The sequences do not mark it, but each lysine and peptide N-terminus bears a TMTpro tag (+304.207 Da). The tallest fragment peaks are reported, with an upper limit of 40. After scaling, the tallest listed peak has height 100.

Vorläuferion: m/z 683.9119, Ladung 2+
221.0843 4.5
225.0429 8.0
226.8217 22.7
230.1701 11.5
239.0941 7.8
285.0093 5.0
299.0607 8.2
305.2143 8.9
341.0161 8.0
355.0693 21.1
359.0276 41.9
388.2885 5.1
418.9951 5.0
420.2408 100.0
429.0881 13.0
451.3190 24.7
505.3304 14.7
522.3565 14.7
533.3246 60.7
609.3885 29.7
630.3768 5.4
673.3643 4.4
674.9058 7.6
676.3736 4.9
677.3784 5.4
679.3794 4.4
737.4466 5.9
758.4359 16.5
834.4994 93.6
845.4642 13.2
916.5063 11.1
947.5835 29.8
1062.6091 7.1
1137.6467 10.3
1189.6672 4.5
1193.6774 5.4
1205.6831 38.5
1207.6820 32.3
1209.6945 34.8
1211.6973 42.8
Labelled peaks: 451.3190 is y1+; 522.3565 is y2+; 609.3885 is y3+; 737.4466 is y4+; 834.4994 is y5+; 947.5835 is y6+; 420.2408 is b1+; 533.3246 is b2+; 630.3768 is b3+; 758.4359 is b4+; 845.4642 is b5+; 916.5063 is b6+; 505.3304 is a2+; 674.9058 is parent-H2O++; 305.2143 is intact tag
Sequence: DLPQSAK
Confidence in the match: 99%
Modifications: only the fixed ones
Elemental formula: C48[13C]14H105N11[15N]4O18
Calculated mass: 1365.8113 Da
Error: -1.5 ppm
Bonds covered: 6 of 6
Protein: DNA topoisomerase 1 (topA, Q6MP96)
Position in protein: 44-50
Measured neutral mass: 1365.809 Da
Residues the ladder does not order: none

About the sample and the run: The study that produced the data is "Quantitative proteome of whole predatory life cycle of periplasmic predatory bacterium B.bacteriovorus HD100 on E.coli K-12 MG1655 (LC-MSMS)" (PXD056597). Sample from Bdellovibrio bacteriovorus HD100. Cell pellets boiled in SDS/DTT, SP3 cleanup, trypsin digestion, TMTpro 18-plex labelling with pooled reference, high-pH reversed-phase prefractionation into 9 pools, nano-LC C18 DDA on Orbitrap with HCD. The sample: strain: HD100 and K-12 MG1655; material: cell pellet; genotype: wild type; medium: Ca/HEPES buffer. Digestion protease: trypsin. Source instrument: Orbitrap Fusion Lumos.